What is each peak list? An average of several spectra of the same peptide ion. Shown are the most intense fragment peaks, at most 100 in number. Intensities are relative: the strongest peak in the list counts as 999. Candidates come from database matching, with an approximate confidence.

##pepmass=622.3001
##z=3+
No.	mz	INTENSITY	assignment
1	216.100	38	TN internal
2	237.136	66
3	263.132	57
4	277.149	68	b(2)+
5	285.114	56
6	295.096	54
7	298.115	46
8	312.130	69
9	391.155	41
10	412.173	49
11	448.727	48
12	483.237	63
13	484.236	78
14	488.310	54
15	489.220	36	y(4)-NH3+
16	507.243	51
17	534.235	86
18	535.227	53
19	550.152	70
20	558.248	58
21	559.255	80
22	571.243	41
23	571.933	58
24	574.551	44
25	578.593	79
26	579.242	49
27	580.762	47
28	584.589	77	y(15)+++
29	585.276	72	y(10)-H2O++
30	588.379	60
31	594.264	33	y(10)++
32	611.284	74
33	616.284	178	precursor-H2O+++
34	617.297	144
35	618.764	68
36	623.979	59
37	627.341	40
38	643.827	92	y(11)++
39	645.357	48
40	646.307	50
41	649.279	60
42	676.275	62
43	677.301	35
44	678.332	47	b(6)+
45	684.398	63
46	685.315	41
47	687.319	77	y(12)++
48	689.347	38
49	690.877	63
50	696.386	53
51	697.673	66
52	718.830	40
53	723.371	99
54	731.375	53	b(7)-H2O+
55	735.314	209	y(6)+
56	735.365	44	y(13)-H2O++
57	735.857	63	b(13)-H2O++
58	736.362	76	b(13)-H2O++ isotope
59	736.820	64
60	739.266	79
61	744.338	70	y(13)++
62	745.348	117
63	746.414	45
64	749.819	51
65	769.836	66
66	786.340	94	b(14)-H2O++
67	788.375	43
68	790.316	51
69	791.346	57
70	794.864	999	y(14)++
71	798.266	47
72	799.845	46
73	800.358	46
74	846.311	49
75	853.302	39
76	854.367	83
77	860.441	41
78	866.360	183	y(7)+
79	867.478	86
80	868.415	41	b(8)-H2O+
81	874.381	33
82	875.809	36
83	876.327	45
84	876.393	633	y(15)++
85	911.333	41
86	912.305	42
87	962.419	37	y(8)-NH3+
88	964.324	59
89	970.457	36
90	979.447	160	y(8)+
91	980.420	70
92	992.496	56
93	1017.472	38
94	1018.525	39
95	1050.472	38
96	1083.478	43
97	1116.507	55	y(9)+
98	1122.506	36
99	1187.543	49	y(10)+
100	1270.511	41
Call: IYTNSVAHIMNDETTR (firm)
Formula: C78H125N23O28S
Explained intensity: 45%
Order taken from the database: N11-R16

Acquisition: Source organism: Zea mays. Fragmentation = CID.